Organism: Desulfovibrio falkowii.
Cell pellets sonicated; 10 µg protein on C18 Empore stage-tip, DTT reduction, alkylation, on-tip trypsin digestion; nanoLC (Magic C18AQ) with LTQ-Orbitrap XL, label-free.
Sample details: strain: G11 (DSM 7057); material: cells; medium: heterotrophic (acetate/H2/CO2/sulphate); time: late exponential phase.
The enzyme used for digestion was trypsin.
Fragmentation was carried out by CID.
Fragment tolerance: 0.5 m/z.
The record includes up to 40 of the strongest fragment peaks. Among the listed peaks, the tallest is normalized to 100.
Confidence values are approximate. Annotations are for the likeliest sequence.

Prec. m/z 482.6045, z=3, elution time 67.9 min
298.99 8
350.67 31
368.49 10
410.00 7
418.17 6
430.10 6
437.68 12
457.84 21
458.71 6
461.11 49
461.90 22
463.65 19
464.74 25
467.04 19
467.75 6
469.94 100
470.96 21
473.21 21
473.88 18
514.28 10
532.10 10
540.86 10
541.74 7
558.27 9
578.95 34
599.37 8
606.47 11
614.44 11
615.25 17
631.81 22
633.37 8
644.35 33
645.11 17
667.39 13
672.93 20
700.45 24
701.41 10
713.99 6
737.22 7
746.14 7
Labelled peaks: 700.45 [y7], 350.67 [y7^2+], 578.95 [y11^2+], 644.35 [y12^2+ +M], 430.10 [y12^3+], 672.93 [y13^2+ +G], 633.37 [b6], 746.14 [b7 +I], 457.84 [y9^2+ or b9^2+], 514.28 [y10^2+ or y5-H2O], 532.10 [b5 or y5], 615.25 [b6-H2O or b12^2+], 701.41 [y7 13C]
Potential peptides:
* TGMEITIPASKVAK [almost certain]
Mass error: -3.0 ppm | Matched intensity: 33% | Bond coverage: 5 of 13 | Organism: Desulfovibrio falkowii | Stretches of unproven order: E4-T6, P8-K14